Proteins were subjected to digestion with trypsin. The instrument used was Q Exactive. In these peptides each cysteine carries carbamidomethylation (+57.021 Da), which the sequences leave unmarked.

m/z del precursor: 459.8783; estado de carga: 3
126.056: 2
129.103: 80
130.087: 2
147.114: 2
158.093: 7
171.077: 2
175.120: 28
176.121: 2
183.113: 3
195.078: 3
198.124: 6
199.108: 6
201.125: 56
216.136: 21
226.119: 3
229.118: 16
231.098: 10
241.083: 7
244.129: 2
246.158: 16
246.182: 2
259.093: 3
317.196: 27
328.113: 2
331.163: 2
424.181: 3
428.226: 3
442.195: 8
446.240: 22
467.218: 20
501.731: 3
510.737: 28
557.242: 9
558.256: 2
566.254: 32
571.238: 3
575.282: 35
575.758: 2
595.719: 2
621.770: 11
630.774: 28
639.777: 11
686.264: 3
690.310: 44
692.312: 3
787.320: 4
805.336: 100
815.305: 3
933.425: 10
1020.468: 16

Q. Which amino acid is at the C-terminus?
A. Arginine, i.e. R.

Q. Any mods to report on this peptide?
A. Modifications to report: none.

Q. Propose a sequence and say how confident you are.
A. VEESKDDEEAAR
ID confidence: 99%

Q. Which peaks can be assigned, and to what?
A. y1-NH3 (158.093), y1 (175.120), y1 isotope (176.121), internal SK-H2O (198.124), a2 (201.125), internal SK (216.136), b2 (229.118), internal EE-CO (231.098), internal EE-H2O (241.083), internal KD (244.129), y2 (246.158), internal EE (259.093), y3 (317.196), internal SKD (331.163), y4-H2O (428.226), y4 (446.240), y8 2+ (467.218), y9-H2O 2+ (501.731), y9 2+ (510.737), y5-NH3 (558.256), y10-H2O 2+ (566.254), y5 (575.282), y11-H2O 2+ (630.774), y11 2+ (639.777), y6 (690.310), y7-H2O (787.320), y7 (805.336), y8 (933.425), y9 (1020.468)